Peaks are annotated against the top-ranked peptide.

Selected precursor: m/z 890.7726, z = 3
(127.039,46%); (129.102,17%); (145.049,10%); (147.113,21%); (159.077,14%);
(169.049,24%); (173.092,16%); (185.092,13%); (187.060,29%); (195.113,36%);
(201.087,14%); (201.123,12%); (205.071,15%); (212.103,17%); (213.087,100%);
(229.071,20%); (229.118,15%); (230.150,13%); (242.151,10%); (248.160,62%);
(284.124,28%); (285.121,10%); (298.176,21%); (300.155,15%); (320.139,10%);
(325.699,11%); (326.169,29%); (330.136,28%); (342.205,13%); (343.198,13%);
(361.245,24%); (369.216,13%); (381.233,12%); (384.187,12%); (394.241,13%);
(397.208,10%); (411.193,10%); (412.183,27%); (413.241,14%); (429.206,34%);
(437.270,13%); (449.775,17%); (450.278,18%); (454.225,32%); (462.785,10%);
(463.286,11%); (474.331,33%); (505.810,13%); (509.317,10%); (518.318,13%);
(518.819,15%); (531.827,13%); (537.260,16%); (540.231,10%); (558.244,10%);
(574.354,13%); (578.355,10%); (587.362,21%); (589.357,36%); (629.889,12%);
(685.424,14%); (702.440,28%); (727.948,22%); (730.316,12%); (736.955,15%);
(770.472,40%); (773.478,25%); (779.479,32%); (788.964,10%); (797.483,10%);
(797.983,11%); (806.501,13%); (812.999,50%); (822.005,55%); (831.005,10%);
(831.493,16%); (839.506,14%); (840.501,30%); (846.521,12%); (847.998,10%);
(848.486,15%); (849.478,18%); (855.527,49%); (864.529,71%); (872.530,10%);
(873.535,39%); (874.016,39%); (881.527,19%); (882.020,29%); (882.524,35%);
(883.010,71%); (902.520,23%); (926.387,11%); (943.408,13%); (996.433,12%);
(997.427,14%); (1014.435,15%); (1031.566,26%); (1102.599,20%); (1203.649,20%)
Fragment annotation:
  147.11 y1 +K
  248.16 y2 +T
  361.25 y3 +I
  474.33 y4 +L
  589.36 y5 +D
  702.44 y6 +L
  773.48 y7 +A
  902.52 y8 +E
  1031.57 y9 +E
  1102.60 y10 +A
  1203.65 y11 +T
  159.08 b2 +SA
  330.14 b4 +GN
  429.21 b5 +V
  943.41 b11
  129.10 y1-H2O
  230.15 y2-H2O
  412.18 b5-NH3
  926.39 b11-NH3
  996.43 b12-H2O
  997.43 b12-NH3
  284.12 int. APD
  300.16 int. ALD
  326.17 int. PDI
  342.21 int. LDL
  343.20 int. IQT
  397.21 int. APDI
  413.24 int. ALDL
Candidate: SAGNVGDEGGVAPDIQTAEEALDLITK
Confidence: secure
Alternatives: none found
Formula: C112H184N30O45
Calculated monoisotopic mass: 2669.3032 Da
Precursor mass error: -2.7 ppm
Intensity explained: 29%
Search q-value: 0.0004
Neutral mass: 2669.296 Da
Order not fixed by the main ion series: S1-A2, G3-N4, G6-V11, A12-Q16

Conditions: Experimental condition: organism: Alternaria alternata; material: resting conidia. Peptides were produced with trypsin as the protease. The mass spectrometer was Q Exactive.